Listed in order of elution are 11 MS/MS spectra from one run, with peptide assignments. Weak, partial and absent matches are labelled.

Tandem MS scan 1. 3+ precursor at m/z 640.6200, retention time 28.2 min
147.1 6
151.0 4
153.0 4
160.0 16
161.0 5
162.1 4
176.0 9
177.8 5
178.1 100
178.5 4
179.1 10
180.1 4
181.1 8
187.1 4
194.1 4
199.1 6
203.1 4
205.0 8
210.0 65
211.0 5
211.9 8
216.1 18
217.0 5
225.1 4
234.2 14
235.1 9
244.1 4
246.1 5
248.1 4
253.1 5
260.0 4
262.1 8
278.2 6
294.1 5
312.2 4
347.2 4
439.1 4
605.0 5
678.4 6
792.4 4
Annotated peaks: 147.1 -> y(1), 199.1 -> b(2)-NH3, 216.1 -> b(2), 234.2 -> y(2), 312.2 -> b(3)-NH3, 347.2 -> y(3), 678.4 -> y(6), 792.4 -> y(7)
Suggested sequence: SQLTDHSEETNSDELSK
P(correct): 90%
Precursor error: -0.5 ppm
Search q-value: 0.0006
Observed mass: 1918.838 Da

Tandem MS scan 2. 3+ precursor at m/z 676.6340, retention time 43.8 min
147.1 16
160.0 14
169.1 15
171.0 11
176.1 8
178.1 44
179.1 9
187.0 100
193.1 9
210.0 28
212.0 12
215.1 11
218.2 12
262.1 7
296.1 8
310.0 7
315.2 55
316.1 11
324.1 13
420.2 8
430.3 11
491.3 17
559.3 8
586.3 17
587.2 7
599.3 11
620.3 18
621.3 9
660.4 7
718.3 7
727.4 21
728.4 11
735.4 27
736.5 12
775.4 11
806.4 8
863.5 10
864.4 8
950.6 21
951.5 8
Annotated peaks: 262.1 -> y(2), 296.1 -> a(2), 324.1 -> b(2), 420.2 -> y(4), 491.3 -> y(5), 599.3 -> b(4), 620.3 -> y(6), 621.3 -> y(6) 13C, 718.3 -> y(7)-NH3, 727.4 -> b(6), 728.4 -> b(6) 13C, 735.4 -> y(7), 736.5 -> y(7) 13C, 806.4 -> y(8), 863.5 -> y(9), 950.6 -> y(10), 951.5 -> y(10) 13C
Suggested sequence: HWFQAGYSTSGAN[Deamidated]EAGTSR
P(correct): 98%
Precursor error: +1.6 ppm
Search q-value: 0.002
Observed mass: 2026.880 Da

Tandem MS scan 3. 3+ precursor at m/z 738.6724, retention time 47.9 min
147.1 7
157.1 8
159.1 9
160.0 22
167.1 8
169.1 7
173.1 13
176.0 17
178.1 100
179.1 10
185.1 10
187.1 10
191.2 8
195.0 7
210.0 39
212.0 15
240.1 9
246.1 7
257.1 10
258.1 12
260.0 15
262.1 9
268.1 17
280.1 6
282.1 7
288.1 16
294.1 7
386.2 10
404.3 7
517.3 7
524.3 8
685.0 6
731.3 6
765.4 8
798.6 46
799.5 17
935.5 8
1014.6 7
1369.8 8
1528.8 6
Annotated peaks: 147.1 -> y(1), 173.1 -> b(2), 257.1 -> y(2)-H2O, 258.1 -> y(2)-NH3, 260.0 -> a(3), 288.1 -> b(3), 386.2 -> y(3)-H2O, 404.3 -> y(3), 517.3 -> y(4), 685.0 -> y(13)^2, 798.6 -> y(7), 799.5 -> y(7) 13C, 935.5 -> y(8), 1528.8 -> y(14)
Suggested sequence: N[Deamidated]GDPSTLC[Carbamidomethyl]SGDSSHPALLEQK
P(correct): 85%
Precursor error: +2.1 ppm
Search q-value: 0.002
Observed mass: 2212.995 Da

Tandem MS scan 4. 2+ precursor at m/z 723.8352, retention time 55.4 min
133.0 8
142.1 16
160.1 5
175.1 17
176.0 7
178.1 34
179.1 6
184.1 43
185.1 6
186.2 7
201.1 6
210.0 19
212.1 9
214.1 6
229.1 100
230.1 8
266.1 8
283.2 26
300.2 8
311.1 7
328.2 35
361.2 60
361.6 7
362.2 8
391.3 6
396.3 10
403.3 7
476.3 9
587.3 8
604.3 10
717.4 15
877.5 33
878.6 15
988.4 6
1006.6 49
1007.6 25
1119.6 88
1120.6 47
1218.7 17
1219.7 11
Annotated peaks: 175.1 -> y(1), 201.1 -> a(2), 212.1 -> b(2)-NH3, 229.1 -> b(2), 300.2 -> a(3), 311.1 -> b(3)-NH3, 328.2 -> b(3), 361.2 -> y(3), 476.3 -> y(4), 587.3 -> y(5)-NH3, 604.3 -> y(5), 717.4 -> y(6), 877.5 -> y(7), 878.6 -> y(7) 13C, 988.4 -> y(8)-H2O, 1006.6 -> y(8), 1007.6 -> y(8) 13C, 1119.6 -> y(9), 1120.6 -> y(9) 13C, 1218.7 -> y(10), 1219.7 -> y(10) 13C
Suggested sequence: [Carbamidomethyl]-GNVLEC[Carbamidomethyl]LQDGER
P(correct): 60%
Observed mass: 1445.656 Da

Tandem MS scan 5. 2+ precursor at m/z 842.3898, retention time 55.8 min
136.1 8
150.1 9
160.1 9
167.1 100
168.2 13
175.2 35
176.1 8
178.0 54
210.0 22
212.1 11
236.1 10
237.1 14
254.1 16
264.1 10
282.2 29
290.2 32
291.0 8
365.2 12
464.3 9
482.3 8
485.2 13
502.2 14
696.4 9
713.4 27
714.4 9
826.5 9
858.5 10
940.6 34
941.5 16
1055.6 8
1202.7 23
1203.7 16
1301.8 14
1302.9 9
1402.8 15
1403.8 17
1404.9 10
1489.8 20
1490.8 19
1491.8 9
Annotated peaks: 167.1 -> a(1), 175.2 -> y(1), 254.1 -> a(2), 264.1 -> b(2)-H2O, 282.2 -> b(2), 290.2 -> y(2), 365.2 -> b(3)-H2O, 464.3 -> b(4)-H2O, 482.3 -> b(4), 485.2 -> y(4)-NH3, 502.2 -> y(4), 696.4 -> y(6)-NH3, 713.4 -> y(6), 714.4 -> y(6) 13C, 826.5 -> y(7), 858.5 -> b(7), 940.6 -> y(8), 941.5 -> y(8) 13C, 1055.6 -> y(9), 1202.7 -> y(10), 1203.7 -> y(10) 13C, 1301.8 -> y(11), 1302.9 -> y(11) 13C, 1402.8 -> y(12), 1489.8 -> y(13), 1490.8 -> y(13) 13C
Suggested sequence: [Carbamidomethyl]-HSTVFDNLPNPDDR
P(correct): 50%
Could also be: H[Carbamidomethyl]STVFDNLPNPDDR (confidence 40%)
The peaks do not settle the modification site.
Observed mass: 1682.765 Da

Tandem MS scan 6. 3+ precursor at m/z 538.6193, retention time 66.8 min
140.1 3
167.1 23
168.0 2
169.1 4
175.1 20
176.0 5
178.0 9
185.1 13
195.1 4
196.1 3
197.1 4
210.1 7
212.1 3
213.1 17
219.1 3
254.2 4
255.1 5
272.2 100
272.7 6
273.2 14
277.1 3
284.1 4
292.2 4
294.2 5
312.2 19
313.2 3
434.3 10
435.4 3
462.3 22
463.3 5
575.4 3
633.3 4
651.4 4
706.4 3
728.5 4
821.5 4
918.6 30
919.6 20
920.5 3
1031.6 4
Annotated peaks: 175.1 -> y(1), 185.1 -> a(2), 195.1 -> b(2)-H2O, 213.1 -> b(2), 254.2 -> y(2)-H2O, 255.1 -> y(2)-NH3, 272.2 -> y(2), 284.1 -> a(3), 294.2 -> b(3)-H2O, 312.2 -> b(3), 728.5 -> y(6)
Suggested sequence: DPVIPGIH[Carbamidomethyl]PFPDPR
P(correct): 40%
Observed mass: 1612.836 Da

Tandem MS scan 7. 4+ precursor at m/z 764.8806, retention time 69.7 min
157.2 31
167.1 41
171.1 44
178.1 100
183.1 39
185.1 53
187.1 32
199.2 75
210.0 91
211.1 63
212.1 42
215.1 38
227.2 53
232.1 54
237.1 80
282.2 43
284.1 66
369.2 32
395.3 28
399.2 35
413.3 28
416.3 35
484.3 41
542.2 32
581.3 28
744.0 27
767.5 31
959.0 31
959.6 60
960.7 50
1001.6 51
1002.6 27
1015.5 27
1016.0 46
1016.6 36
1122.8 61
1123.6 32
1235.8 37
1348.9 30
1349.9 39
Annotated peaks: 183.1 -> a(2), 232.1 -> y(2), 284.1 -> a(3), 395.3 -> b(4)-H2O, 413.3 -> b(4), 416.3 -> y(4), 1015.5 -> b(18)^2, 1122.8 -> b(10), 1123.6 -> b(10) 13C, 1235.8 -> b(11), 1348.9 -> b(12)
Suggested sequence: LPTTLELGHC[Carbamidomethyl]IIHAENDDKPEGLSPSVN
P(correct): 90%
Precursor error: +0.4 ppm
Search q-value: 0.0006
Observed mass: 3055.493 Da

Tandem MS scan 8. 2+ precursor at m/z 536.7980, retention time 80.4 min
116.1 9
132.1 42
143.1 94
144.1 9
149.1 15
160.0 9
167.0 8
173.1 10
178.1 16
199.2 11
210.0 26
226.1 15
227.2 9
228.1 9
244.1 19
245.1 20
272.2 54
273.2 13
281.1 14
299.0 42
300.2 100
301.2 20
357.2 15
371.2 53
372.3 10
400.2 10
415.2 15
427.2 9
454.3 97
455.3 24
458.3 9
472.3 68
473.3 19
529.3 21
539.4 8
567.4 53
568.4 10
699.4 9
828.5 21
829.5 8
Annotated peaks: 132.1 -> y(1), 143.1 -> a(1), 245.1 -> y(2), 272.2 -> a(2), 300.2 -> b(2), 357.2 -> y(3)-NH3, 371.2 -> b(3), 372.3 -> b(3) 13C, 454.3 -> b(4)-H2O, 455.3 -> b(4)-H2O 13C, 472.3 -> b(4), 473.3 -> b(4) 13C, 567.4 -> b(5)-H2O, 568.4 -> b(5)-H2O 13C, 699.4 -> b(6), 828.5 -> b(7), 829.5 -> b(7) 13C
Suggested sequence: [Carbamidomethyl]-LEATINELI
P(correct): 65%
Could also be: LE[Carbamidomethyl]ATINELI (confidence 10%)
The peaks do not settle the modification site.
Observed mass: 1071.581 Da

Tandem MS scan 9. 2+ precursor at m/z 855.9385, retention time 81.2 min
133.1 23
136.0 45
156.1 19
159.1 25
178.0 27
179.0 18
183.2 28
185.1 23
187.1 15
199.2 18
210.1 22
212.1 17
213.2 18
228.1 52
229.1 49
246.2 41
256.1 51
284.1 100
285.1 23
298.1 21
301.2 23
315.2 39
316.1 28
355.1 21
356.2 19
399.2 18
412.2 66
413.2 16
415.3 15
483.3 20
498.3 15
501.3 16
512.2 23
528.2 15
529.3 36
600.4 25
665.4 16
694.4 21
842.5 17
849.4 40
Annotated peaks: 159.1 -> imm. W, 185.1 -> a(2), 213.2 -> b(2), 228.1 -> y(2)-H2O, 246.2 -> y(2), 399.2 -> b(4), 415.3 -> y(3)-NH3, 512.2 -> y(4)-NH3, 529.3 -> y(4), 600.4 -> y(5), 842.5 -> b(8)
Suggested sequence: IVEGQDAEVGLAPWQV
P(correct): 90%
Precursor error: -0.0 ppm
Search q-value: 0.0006
Observed mass: 1709.862 Da

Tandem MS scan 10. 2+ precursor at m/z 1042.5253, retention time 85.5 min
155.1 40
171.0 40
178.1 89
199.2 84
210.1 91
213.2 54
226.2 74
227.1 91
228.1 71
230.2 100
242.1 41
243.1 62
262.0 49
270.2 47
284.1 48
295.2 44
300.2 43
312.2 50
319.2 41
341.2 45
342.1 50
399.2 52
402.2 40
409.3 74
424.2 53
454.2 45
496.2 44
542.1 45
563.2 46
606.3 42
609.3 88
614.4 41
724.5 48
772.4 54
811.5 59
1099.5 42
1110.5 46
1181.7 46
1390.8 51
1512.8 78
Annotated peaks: 242.1 -> a(2), 262.0 -> y(2), 270.2 -> b(2), 409.3 -> y(3), 496.2 -> y(4), 563.2 -> y(10)^2, 609.3 -> y(5), 724.5 -> y(6), 811.5 -> y(7), 1181.7 -> y(11), 1512.8 -> y(14)
Suggested sequence: RLSTIDESGSILSDISFDK with an M+1 precursor
P(correct): 90%
Observed mass: 2083.036 Da (M+1 peak)

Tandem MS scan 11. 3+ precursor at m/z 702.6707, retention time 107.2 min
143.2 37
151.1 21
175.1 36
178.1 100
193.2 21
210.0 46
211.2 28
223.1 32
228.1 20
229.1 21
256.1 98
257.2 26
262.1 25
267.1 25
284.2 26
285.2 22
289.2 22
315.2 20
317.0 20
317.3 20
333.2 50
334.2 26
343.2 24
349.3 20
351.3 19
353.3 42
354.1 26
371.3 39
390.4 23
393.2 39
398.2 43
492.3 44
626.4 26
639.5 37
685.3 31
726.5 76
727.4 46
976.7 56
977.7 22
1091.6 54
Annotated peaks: 143.2 -> a(1), 175.1 -> y(1), 229.1 -> y(2)-NH3, 256.1 -> a(2), 284.2 -> b(2), 393.2 -> y(3), 398.2 -> b(3), 492.3 -> y(4), 626.4 -> b(5), 639.5 -> y(5), 726.5 -> y(6), 727.4 -> y(6) 13C, 976.7 -> y(8), 977.7 -> y(8) 13C, 1091.6 -> y(9)
Suggested sequence: [Carbamidomethyl]-LLNLDGTC[Carbamidomethyl]ADSYSFVFAR
P(correct): 70%
Observed mass: 2104.990 Da

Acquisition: Proteins were cut into peptides with trypsin. Tandem mass spectra were obtained by HCD. Fragment tolerance: 0.5 m/z.